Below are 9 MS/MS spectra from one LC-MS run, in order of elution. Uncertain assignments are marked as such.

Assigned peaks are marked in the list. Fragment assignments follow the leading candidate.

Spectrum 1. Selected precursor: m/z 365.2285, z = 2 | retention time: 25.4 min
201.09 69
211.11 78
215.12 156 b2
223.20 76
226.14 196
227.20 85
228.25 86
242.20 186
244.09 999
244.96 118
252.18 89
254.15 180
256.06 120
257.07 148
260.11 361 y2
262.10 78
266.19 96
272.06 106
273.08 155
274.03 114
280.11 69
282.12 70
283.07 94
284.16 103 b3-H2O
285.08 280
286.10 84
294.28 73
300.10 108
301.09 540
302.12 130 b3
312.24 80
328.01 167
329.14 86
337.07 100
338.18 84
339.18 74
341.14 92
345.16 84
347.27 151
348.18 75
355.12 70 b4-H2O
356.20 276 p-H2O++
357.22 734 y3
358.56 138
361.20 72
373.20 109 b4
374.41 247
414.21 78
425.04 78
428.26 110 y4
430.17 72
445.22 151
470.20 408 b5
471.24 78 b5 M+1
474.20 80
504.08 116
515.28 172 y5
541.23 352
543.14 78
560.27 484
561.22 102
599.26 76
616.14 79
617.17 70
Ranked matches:
- TISAPLK	low, 55%

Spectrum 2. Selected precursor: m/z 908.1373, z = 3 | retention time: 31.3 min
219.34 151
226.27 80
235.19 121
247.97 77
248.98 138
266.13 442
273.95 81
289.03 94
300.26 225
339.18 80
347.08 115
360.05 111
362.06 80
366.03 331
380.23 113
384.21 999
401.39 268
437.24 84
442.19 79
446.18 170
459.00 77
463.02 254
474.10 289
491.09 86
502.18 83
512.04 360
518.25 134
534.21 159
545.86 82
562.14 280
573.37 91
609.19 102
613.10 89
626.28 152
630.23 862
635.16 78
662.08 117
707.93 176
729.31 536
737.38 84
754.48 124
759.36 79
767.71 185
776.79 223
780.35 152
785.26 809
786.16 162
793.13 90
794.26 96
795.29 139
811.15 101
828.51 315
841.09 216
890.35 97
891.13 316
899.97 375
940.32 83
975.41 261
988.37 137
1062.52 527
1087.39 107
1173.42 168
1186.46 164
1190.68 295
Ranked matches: none found

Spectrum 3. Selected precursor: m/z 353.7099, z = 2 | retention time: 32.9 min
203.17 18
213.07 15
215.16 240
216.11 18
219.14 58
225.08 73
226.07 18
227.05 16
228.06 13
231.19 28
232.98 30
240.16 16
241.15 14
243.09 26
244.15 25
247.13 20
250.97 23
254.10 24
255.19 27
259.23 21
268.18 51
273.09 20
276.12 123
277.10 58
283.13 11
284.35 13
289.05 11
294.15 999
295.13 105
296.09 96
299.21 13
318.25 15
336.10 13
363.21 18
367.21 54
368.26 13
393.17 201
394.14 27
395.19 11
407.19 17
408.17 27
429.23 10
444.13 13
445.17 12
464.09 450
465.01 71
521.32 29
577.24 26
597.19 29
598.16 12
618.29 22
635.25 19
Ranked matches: unknown

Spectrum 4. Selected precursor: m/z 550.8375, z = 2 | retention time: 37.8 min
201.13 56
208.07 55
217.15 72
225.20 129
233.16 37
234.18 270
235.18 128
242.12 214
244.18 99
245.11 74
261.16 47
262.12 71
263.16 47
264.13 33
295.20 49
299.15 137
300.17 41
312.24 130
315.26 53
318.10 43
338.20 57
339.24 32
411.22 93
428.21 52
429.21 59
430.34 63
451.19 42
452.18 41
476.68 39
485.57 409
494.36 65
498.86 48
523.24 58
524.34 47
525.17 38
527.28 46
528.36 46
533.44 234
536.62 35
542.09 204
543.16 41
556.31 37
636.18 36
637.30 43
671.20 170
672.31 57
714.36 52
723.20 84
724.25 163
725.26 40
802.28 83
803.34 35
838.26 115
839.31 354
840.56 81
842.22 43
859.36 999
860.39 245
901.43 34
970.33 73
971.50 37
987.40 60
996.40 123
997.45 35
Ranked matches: no confident match

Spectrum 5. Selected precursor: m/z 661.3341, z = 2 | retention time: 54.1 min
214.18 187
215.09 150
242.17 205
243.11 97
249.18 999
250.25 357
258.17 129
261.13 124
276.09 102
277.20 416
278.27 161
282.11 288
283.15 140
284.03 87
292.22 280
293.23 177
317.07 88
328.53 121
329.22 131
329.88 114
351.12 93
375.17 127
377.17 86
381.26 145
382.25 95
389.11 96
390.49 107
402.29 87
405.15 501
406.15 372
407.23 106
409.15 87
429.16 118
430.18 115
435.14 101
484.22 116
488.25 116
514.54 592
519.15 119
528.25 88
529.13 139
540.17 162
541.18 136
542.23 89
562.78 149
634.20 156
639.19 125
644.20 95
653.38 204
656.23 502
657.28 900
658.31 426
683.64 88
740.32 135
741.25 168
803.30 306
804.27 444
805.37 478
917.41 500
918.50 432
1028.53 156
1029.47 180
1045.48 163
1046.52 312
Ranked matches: no reliable match

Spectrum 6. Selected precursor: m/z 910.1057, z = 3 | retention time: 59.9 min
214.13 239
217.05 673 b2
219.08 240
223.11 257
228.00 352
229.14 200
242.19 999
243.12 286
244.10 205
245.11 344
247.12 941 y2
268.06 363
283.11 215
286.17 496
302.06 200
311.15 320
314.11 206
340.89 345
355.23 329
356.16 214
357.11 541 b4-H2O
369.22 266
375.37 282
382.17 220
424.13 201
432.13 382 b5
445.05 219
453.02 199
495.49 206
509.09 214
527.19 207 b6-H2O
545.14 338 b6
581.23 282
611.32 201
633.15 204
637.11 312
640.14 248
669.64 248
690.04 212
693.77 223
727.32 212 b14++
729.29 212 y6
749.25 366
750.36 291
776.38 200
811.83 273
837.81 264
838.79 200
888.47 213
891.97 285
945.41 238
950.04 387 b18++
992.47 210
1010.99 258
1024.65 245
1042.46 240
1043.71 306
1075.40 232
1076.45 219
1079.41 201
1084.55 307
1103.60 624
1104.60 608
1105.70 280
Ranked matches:
- DTSAGIDTTSIFSRPSYVTTYFAVE	high, 90%
Source protein: Heme-degrading monooxygenase HmoB (hmoB, P38049)

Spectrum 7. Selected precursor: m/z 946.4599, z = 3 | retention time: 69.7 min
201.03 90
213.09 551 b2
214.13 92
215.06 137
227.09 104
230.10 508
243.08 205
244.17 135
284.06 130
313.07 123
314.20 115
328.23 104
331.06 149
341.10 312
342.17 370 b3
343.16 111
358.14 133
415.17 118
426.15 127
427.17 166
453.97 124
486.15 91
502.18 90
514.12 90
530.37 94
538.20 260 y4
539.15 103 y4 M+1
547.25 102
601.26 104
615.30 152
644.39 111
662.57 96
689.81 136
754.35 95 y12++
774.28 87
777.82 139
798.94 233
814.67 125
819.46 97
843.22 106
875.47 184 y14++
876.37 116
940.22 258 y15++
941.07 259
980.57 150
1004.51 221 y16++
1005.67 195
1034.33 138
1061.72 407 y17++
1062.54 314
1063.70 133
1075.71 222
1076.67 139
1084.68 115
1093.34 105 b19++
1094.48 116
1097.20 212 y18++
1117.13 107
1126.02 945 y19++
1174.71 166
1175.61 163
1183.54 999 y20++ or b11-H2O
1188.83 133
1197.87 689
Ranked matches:
- VLEMDGANEELEETILRIEDEFSR	very high, 99%
Source protein: TPR repeat-containing protein YpiA (ypiA, P54389)

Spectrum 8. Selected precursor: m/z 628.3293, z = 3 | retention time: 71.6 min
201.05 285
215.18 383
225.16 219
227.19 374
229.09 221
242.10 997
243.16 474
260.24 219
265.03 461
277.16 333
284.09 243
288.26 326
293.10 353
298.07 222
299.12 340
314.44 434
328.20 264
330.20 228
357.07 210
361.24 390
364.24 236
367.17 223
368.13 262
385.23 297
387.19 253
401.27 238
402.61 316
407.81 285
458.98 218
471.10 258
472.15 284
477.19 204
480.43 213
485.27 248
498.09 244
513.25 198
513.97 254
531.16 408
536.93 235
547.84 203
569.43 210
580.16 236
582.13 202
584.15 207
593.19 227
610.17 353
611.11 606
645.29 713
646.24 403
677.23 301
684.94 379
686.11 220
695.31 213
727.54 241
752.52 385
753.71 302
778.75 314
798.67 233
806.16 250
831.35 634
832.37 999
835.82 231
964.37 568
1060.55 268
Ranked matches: unknown

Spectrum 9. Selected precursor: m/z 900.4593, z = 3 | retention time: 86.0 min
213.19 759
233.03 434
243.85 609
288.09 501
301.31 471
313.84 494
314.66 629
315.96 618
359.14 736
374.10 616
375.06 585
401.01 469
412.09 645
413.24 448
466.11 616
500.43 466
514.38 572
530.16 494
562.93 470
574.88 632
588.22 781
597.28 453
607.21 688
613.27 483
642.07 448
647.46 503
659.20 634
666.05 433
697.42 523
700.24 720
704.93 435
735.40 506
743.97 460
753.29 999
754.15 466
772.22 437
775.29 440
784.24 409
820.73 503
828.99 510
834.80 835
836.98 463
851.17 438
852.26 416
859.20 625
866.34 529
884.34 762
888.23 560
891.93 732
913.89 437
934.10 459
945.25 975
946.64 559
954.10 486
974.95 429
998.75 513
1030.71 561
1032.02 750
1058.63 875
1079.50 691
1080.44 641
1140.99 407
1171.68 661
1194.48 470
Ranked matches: unknown

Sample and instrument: The origin of the sample is Bacillus subtilis subsp. subtilis NCIB 3610 = ATCC 6051 = DSM 10. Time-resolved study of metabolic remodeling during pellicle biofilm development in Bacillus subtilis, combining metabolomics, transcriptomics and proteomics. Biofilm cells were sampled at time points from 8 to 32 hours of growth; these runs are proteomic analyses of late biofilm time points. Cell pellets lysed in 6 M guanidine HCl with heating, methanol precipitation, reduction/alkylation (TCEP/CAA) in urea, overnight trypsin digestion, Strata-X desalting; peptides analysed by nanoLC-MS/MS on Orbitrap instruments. Experimental condition: strain: NCIB 3610; material: pellicle biofilm cells; time: 28 h. Proteolysis: trypsin. Fragmentation mode: HCD. Low-resolution MS/MS; allow 0.5 m/z on fragment masses.